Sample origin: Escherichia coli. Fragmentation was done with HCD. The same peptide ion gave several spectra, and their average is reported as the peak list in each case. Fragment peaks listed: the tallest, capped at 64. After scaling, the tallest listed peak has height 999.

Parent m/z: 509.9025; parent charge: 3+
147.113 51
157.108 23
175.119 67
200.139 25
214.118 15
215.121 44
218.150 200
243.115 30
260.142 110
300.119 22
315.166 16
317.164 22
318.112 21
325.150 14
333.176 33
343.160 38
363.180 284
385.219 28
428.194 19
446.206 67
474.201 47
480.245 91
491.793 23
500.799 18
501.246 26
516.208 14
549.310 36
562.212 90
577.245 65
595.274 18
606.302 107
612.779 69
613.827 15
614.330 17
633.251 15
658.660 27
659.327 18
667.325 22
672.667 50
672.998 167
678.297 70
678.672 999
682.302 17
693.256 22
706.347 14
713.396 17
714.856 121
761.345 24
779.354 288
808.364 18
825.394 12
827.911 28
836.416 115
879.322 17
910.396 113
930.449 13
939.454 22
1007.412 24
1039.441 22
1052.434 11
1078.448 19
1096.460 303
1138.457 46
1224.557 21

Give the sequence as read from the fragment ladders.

Precursor m/z = 509.9025, charge = 3+, neutral mass = 1526.686 Da.

y-ion series, C-terminus onward, starting at 19.018 (water plus a proton):
y1 147.113: +128.095 = K
y2 218.150: +71.037 = A
y3 333.176: +115.026 = D
y4 480.245: +147.069 = F
y5 595.274: +115.029 = D
y6 682.302: +87.028 = S
y7 779.354: +97.052 = P
y8 910.396: +131.042 = M
y9 1039.441: +129.045 = E
y10 1096.460: +57.019 = G
y11 1224.557: +128.097 = K
MH+ exceeds the last y ion by 303.14, corresponding to perhaps M(+15.99) + R (order unknown)

Combined: [303.14 Da]KGEMPSDFDAK. These steps give only the mass of each gap.

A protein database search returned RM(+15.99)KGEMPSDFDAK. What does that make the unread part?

RM(+15.99) accounts for the 303.14 gap (calc. 303.137).
The peptide's calculated mass is 1526.686 Da.

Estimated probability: 98%
Identified fragments: [(147.113, "y1"), (218.150, "y2"), (333.176, "y3"), (480.245, "y4"), (595.274, "y5"), (682.302, "y6"), (779.354, "y7"), (910.396, "y8"), (1039.441, "y9"), (1096.460, "y10"), (1224.557, "y11"), (612.779, "y11++"), (200.139, "y2-H2O"), (315.166, "y3-H2O"), (761.345, "y7-H2O"), (1078.448, "y10-H2O"), (300.119, "internal-PSD"), (318.112, "internal-GEM"), (446.206, "internal-KGEM"), (562.212, "internal-PSDFD"), (633.251, "internal-PSDFDA")]